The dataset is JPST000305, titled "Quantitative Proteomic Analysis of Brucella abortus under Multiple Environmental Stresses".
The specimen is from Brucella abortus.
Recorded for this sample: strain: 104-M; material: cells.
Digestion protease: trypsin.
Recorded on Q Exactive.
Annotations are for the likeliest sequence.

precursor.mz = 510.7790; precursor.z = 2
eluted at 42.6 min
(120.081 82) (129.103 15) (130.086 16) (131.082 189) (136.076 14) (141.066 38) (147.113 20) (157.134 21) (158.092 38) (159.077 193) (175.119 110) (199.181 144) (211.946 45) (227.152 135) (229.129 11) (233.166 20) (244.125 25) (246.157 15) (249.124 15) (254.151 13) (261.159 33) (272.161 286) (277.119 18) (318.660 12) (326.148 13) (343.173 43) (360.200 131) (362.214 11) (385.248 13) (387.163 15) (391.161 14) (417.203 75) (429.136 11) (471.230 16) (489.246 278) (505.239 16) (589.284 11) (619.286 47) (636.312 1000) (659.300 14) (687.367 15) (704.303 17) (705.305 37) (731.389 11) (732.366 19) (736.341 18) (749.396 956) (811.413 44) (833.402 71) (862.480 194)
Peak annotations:
175.119,y1 +R
246.157,y2 +A
360.200,y3 +N
489.246,y4 +E
636.312,y5 +F
318.660,y5²⁺
749.396,y6 +L
862.480,y7 +I
159.077,b2 +SA
272.161,b3 +I
385.248,b4 +L
158.092,y1-NH3
229.129,y2-NH3
343.173,y3-NH3
471.230,y4-H2O
619.286,y5-NH3
731.389,y6-H2O
732.366,y6-NH3
141.066,b2-H2O
254.151,b3-H2O
131.082,a2
233.166,LF-CO internal
249.124,FE-CO internal
261.159,LF internal
277.119,FE internal
391.161,FEN internal
120.081,imm(F)
Sequence: SAILFENAR, very strong
Calculated monoisotopic mass: 1019.5400 Da; Precursor mass error: +3.4 ppm; Matched intensity: 83%; Precursor neutral mass: 1019.543 Da; Order taken from the database: S1-A2